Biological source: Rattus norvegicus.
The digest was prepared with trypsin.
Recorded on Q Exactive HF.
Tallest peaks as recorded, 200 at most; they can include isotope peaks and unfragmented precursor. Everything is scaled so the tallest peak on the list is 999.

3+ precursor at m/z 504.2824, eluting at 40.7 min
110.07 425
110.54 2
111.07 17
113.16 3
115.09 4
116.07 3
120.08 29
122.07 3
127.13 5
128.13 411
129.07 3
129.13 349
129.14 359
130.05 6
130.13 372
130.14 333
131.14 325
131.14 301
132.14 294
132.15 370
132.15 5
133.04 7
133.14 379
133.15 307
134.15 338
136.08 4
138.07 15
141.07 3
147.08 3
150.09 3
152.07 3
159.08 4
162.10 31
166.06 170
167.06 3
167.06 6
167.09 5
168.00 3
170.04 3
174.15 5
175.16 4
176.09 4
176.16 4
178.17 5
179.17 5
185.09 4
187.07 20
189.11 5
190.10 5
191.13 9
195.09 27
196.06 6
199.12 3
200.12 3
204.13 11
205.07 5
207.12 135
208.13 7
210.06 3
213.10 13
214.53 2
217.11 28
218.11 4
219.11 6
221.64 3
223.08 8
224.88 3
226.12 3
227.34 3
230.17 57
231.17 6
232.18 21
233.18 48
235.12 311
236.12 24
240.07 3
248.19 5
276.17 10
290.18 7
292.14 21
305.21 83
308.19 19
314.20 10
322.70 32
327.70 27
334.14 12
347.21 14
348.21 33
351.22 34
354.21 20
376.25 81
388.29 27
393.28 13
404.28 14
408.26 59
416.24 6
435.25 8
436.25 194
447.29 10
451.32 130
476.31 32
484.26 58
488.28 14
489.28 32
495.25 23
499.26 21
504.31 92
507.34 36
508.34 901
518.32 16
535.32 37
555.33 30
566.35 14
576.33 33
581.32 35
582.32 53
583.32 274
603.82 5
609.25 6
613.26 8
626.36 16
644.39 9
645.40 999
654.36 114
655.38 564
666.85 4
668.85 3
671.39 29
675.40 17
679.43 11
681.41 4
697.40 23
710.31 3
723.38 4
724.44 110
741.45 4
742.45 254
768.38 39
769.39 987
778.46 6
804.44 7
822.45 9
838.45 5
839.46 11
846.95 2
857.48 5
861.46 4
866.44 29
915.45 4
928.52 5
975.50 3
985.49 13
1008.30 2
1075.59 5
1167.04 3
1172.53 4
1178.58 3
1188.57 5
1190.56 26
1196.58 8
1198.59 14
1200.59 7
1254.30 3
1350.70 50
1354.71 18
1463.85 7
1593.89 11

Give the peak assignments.
m/z 110.07: imm(H)
m/z 111.07: imm(H) M+1
m/z 120.08: imm(F)
m/z 127.13: tag reporter
m/z 128.13: tag reporter
m/z 129.13: tag reporter
m/z 129.14: tag reporter
m/z 130.13: tag reporter
m/z 130.14: tag reporter
m/z 131.14: tag reporter
m/z 131.14: tag reporter
m/z 132.14: tag reporter
m/z 132.15: tag reporter
m/z 132.15: tag reporter
m/z 133.14: tag reporter
m/z 133.15: tag reporter
m/z 134.15: tag reporter
m/z 159.08: int. AD-28
m/z 167.09: int. HG-28
m/z 187.07: int. AD
m/z 195.09: int. HG
m/z 207.12: int. PH-28
m/z 208.13: int. PH-28 M+1
m/z 219.11: int. FA
m/z 235.12: int. PH
m/z 236.12: int. PH M+1
m/z 292.14: int. PHG
m/z 305.21: intact tag
m/z 334.14: int. FAD
m/z 408.26: a1
m/z 436.25: b1
m/z 451.32: y1
m/z 508.34: y2
m/z 555.33: a2
m/z 583.32: b2
m/z 626.36: a3
m/z 645.40: y3
m/z 654.36: b3
m/z 724.44: y4-18
m/z 742.45: y4
m/z 769.39: b4
m/z 838.45: a5
m/z 839.46: y5-18
m/z 857.48: y5
m/z 866.44: b5
m/z 928.52: y6
m/z 985.49: b6-18
m/z 1075.59: y7

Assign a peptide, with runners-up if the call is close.
1. (+304.21)-MFADPHGK(+304.21), confident, 99%

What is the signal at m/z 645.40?
The annotation at m/z 645.40 is y3, which stands for the last 3 residues (HGK), charge 1+.

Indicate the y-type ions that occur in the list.
y1, y2, y3, y4, y5, y6 and y7.

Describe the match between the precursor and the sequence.
Error -0.4 ppm vs. calculated m/z 504.2826.